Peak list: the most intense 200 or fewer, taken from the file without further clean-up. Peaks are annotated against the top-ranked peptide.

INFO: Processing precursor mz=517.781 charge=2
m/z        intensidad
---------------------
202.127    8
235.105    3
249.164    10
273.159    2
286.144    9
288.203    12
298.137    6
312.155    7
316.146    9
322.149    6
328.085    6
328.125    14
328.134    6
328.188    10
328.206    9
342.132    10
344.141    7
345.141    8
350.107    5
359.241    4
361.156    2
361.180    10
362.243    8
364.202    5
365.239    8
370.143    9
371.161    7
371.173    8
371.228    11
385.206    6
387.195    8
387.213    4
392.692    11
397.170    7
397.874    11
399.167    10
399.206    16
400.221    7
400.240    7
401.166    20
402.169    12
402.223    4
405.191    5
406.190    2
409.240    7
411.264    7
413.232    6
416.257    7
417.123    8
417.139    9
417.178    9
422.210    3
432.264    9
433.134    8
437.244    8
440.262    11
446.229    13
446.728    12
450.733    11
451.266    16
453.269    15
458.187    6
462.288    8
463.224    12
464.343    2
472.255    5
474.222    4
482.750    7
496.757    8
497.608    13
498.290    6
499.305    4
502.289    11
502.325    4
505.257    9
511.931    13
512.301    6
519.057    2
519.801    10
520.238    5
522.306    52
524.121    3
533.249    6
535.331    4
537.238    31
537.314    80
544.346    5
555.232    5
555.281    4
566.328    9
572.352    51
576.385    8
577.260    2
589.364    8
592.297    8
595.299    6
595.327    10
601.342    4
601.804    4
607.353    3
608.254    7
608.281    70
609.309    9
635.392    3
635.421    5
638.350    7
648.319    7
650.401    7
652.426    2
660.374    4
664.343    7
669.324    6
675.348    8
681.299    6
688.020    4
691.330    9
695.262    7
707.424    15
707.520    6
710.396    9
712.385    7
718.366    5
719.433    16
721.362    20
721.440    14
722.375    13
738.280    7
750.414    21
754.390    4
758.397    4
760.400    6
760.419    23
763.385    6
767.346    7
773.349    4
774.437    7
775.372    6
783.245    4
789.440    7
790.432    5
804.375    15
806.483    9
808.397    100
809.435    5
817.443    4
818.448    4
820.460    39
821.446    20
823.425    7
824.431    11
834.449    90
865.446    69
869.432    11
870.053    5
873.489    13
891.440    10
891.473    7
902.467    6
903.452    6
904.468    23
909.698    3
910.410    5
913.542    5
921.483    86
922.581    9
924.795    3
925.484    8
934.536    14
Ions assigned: [(288.203, "y2+ +LR"), (416.257, "y3+ +Q"), (572.352, "y5+ +GV"), (719.433, "y6+ +F"), (834.449, "y7+ +D"), (921.483, "y8+ +S"), (316.146, "b3+ +LSD"), (463.224, "b4+ +F"), (520.238, "b5+ +G"), (904.468, "y8-NH3+"), (298.137, "b3-H2O+")]
Rank 1: LSDFGVQLR [fairly high]
PTMs: none
Formula: C46H75N13O14
Matched intensity: 16%
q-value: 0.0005
Source protein: Small ribosomal subunit protein uS4 (rpsD, Q57DS5)
Location: 45-53
Observed mass: 1033.547 Da
Stretches of unproven order: L8-R9
Apparently also in the isolation window: GIDDIAYIR [z=2] - b4+ 401.166, y3+ 451.266, y4+ 522.306, y5+ 635.392, y6+ 750.414, y7+ 865.446

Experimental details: Source organism: Brucella abortus. Experimental condition: material: cell lysate; extract: Strep-tag affinity pull-down of MpcA (MagStrep XT beads). Proteins were digested with trypsin. Instrument: timsTOF Pro.